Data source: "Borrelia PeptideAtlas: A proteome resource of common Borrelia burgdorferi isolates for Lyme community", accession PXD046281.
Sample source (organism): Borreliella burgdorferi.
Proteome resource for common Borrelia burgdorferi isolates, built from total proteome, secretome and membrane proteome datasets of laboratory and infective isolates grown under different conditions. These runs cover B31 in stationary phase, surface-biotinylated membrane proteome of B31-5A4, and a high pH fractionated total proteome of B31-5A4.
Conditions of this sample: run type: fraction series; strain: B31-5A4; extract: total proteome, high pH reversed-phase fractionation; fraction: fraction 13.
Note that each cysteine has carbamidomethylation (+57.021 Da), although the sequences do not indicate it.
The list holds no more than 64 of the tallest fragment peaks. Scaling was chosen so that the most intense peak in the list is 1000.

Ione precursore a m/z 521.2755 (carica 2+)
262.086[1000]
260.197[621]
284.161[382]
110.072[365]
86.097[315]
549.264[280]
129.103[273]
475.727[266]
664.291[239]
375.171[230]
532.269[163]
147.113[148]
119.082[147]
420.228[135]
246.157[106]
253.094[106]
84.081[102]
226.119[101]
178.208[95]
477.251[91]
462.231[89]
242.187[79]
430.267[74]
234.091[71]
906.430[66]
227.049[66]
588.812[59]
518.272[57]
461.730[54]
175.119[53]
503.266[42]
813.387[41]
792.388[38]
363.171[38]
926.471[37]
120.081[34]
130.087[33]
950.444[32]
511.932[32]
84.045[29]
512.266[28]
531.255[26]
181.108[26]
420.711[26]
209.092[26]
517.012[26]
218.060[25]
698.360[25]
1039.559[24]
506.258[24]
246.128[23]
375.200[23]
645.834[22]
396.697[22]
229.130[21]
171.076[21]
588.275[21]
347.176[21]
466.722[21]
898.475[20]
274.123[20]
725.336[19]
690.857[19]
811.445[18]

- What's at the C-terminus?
  K (lysine).

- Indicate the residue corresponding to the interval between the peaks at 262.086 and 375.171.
  A gap of 113.085 fits leucine or isoleucine (L/I), residue mass 113.084.

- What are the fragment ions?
  y(1) +K at 147.113, y(2) +L at 260.197, b(2) +NM(ox) at 262.086, b(3) +L at 375.171, y(1)-H2O at 129.103, y(1)-NH3 at 130.087, y(2)-H2O at 242.187, a(2) at 234.091, a(3) at 347.176, p-H2O^2 at 512.266, imm K-NH3 at 84.081, imm L/I at 86.097

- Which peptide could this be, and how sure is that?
  NM(ox)LT(ph)LLLK (99%)

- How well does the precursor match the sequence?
  By calculation the m/z is 521.2743, which means an error of +2.2 ppm.

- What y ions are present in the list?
  y1 and y2.

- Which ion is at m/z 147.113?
  Identity of m/z 147.113: y(1) - the last residue (K), charge 1+.

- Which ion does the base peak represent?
  Ion b(2) is the peak at m/z 262.086: the first 2 residues (NM), charge 1+.